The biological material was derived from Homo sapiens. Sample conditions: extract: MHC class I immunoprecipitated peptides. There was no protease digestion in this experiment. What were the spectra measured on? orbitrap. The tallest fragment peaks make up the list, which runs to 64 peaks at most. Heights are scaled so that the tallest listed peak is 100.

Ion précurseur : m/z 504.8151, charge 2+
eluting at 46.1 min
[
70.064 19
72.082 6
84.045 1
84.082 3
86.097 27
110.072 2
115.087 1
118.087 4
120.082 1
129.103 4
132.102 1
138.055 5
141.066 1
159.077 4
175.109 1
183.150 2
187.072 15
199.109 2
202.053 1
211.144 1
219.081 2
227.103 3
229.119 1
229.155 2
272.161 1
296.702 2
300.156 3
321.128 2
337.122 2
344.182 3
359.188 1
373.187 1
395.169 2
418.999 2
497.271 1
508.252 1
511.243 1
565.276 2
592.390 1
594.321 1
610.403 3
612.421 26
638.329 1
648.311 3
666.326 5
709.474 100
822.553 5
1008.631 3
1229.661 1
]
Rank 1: GELPPIRKV, confident, 99%
Theoretical neutral mass: 1007.6128 Da | Matched intensity: 76% | Backbone bonds with an ion: 4 of 8 | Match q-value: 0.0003 | Species: Homo sapiens | Measured neutral mass: 1007.616 Da
Marked peaks: 118.09 -> y1 | 612.42 -> y5 | 709.47 -> y6 | 822.55 -> y7 | 187.07 -> b2 | 300.16 -> b3 | 229.16 -> y2-NH3 | 159.08 -> a2 | 272.16 -> a3 | 183.15 -> LP-CO internal | 211.14 -> LP internal | 70.06 -> immonium P | 72.08 -> immonium V | 84.05 -> immonium E-H2O | 84.08 -> immonium K-NH3 | 86.10 -> immonium L/I
Probably co-isolated: GEHALGTPEV (2+), giving 344.18 -> y3 | 395.17 -> b4 | 508.25 -> b5 | 565.28 -> b6 | 666.33 -> b7